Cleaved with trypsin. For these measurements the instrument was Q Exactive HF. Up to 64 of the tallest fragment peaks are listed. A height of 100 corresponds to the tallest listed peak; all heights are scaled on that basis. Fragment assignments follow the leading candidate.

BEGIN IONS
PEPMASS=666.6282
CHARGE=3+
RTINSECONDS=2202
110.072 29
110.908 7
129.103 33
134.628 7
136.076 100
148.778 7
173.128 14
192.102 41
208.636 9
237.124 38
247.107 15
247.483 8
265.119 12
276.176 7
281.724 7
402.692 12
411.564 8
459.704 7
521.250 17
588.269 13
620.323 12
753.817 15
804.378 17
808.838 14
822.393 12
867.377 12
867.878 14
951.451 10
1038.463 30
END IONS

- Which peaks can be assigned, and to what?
  110.072 is immonium H, 136.076 is immonium Y, 237.124 is a2, 247.107 is b2-H2O, 265.119 is b2, 402.692 is y6-H2O++, 521.250 is y4, 588.269 is y9++, 620.323 is y5, 753.817 is y12++, 804.378 is y6-H2O, 808.838 is y13-H2O++, 822.393 is y6, 867.377 is y14++, 867.878 is y14++ isotope, 951.451 is y7, 1038.463 is y8

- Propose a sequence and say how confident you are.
  YTVQDESHSEW(+15.99)VSC(+57.02)VR (high)